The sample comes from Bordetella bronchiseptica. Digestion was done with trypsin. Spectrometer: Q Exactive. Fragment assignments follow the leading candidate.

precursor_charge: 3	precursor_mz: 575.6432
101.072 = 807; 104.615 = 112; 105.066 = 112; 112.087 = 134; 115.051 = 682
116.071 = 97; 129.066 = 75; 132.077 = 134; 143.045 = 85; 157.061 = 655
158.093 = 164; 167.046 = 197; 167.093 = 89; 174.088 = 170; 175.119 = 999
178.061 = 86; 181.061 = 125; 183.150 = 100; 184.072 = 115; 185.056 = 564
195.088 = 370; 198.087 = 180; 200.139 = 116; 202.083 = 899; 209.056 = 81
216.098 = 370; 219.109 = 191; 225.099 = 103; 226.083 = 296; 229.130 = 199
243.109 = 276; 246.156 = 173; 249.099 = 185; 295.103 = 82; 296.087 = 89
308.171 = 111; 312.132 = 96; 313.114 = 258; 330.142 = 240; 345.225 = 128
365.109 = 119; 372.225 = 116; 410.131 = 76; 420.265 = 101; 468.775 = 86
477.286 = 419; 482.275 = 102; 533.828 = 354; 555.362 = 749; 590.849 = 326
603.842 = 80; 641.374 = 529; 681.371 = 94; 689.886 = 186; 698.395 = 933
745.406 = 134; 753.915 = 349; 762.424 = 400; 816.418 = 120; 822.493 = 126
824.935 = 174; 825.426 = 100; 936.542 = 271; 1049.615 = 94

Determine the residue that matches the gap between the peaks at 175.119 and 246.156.
Taking the difference yields 71.037, in agreement with alanine (A), residue mass 71.037.

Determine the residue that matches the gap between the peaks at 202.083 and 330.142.
The two peaks differ by 128.059; this matches glutamine (Q), residue mass 128.059.

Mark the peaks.
y1 at 175.119 | y2 at 246.156 | y3 at 345.225 | y5 at 555.362 | y7++ at 420.265 | y8++ at 477.286 | y9++ at 533.828 | y10++ at 590.849 | y11++ at 641.374 | y12++ at 698.395 | y13++ at 762.424 | b2 at 202.083 | b3 at 330.142 | y1-NH3 at 158.093 | y2-NH3 at 229.130 | y7-NH3 at 822.493 | y8-NH3 at 936.542 | y8-NH3++ at 468.775 | y9-NH3 at 1049.615 | y12-NH3++ at 689.886 | y13-NH3++ at 753.915 | b2-H2O at 184.072 | b2-NH3 at 185.056 | b3-H2O at 312.132 | b3-NH3 at 313.114 | a2 at 174.088 | NT-H2O internal at 198.087 | NT internal at 216.098 | NQ internal at 243.109 | imm. Q at 101.072 | imm. R-NH3 at 112.087

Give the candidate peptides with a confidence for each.
SNQNTNINQRPIVAR - 99%